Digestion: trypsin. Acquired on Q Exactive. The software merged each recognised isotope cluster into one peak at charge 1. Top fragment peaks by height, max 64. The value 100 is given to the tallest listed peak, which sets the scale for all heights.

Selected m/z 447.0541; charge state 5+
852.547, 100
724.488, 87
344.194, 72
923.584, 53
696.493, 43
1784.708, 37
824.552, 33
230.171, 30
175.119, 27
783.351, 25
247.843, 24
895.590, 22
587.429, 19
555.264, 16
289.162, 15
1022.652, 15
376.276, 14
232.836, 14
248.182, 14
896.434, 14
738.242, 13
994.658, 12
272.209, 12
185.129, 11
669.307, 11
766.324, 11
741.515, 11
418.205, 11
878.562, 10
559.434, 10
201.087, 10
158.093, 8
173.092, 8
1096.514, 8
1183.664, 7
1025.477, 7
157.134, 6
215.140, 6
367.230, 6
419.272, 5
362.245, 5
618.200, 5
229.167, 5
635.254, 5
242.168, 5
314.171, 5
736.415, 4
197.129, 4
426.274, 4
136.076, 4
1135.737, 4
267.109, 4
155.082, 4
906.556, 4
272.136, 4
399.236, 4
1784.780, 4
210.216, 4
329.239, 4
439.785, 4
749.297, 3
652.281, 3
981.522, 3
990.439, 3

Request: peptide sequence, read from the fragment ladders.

Neutral precursor mass: 2230.234 Da, from m/z 447.0541 at charge 5+.

Beginning at water plus a proton (19.018), read the y ions from the C-terminus:
y1 175.119: +156.101 = R
y2 289.162: +114.043 = N
y3 418.205: +129.043 = E
y4 555.264: +137.059 = H
y5 669.307: +114.043 = N
y6 783.351: +114.044 = N
y7 896.434: +113.083 = L/I
y8 1025.477: +129.043 = E
y9 1096.514: +71.037 = A
The whole peptide (MH+) lies 1134.73 above the last y ion, matching a gap (residues unknown)

Take a proton (1.007) as the start and read the b series from the N-terminus:
b1 587.429: +586.422 = K(+229.16) with the terminal +229.16
b2 724.488: +137.059 = H
b3 852.547: +128.059 = Q
b4 923.584: +71.037 = A
b5 1022.652: +99.068 = V
b6 1135.737: +113.085 = L/I

[+229.1629]-K[+229.1629]HQAVLAEINNHENR, calculated mass 2230.234 Da, is the peptide that was matched. The steps do not tell L from I, so the letters chosen there are not shown by the ladders.

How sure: 99%
Fragment assignments:
175.119 → y1
289.162 → y2
418.205 → y3
555.264 → y4
669.307 → y5
783.351 → y6
896.434 → y7
1025.477 → y8
1096.514 → y9
587.429 → b1
724.488 → b2
242.168 → b2+++
852.547 → b3
923.584 → b4
1022.652 → b5
1135.737 → b6
158.093 → y1-NH3
272.136 → y2-NH3
652.281 → y5-NH3
766.324 → y6-NH3
906.556 → b4-NH3
559.434 → a1
696.493 → a2
824.552 → a3
895.590 → a4
994.658 → a5
157.134 → internal LA-CO
173.092 → internal AE-CO
185.129 → internal LA
201.087 → internal AE
267.109 → internal HE
314.171 → internal LAE
230.171 → tag ion